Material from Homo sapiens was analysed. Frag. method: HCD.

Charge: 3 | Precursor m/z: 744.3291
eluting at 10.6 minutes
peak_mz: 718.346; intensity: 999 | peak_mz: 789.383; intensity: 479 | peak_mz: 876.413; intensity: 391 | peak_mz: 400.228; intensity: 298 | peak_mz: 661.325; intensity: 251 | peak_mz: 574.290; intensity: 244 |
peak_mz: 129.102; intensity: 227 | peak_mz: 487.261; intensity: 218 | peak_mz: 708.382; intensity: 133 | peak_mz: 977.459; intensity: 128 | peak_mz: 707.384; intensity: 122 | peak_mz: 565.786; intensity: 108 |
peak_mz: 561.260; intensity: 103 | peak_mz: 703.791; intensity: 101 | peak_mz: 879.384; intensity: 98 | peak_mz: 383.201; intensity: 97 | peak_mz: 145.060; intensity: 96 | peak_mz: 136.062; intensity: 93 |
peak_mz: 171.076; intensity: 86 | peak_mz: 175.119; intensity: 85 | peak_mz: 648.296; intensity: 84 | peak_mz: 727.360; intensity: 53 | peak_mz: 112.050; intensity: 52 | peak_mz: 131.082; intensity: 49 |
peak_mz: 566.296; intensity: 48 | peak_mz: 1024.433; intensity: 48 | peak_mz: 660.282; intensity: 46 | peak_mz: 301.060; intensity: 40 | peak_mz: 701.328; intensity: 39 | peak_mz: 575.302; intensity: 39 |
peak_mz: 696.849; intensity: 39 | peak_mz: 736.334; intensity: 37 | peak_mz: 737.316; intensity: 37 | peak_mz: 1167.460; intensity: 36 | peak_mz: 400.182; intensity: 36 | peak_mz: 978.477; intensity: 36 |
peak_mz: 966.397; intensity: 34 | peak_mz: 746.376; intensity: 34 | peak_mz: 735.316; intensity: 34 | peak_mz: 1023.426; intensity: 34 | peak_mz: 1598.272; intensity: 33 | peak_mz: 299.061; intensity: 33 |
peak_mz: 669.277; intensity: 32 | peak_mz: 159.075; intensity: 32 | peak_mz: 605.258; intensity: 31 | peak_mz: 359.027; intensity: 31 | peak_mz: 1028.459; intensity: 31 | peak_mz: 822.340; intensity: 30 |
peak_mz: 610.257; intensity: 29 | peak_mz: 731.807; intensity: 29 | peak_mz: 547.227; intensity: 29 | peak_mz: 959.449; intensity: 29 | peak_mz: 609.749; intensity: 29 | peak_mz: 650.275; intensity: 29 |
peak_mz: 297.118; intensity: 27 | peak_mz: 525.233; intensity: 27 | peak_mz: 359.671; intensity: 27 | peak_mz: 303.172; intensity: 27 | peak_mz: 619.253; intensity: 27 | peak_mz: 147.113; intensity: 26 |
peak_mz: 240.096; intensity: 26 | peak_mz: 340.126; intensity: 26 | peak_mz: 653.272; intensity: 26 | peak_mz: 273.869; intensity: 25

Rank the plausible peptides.
KSSGNSSSSGSGSGSTSAGSSSPGAR (99%)

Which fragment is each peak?
175.119 = y1, 400.228 = y4, 487.261 = y5, 574.290 = y6, 661.325 = y7, 718.346 = y8, 359.671 = y8²⁺, 789.383 = y9, 876.413 = y10, 977.459 = y11, 561.260 = b6, 648.296 = b7, 735.316 = b8, 879.384 = b10, 966.397 = b11, 1023.426 = b12, 383.201 = y4-NH3, 701.328 = y8-NH3, 959.449 = y11-H2O, 547.227 = b13-NH3²⁺, 619.253 = b15-NH3²⁺, 669.277 = b16-H2O²⁺, 131.082 = SA-CO internal, 145.060 = SG internal, 159.075 = SA internal

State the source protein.
Aspartyl/asparaginyl beta-hydroxylase (ASPH, Q12797), residues 8 to 33.

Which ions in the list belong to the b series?
b6, b7, b8, b10, b11 and b12.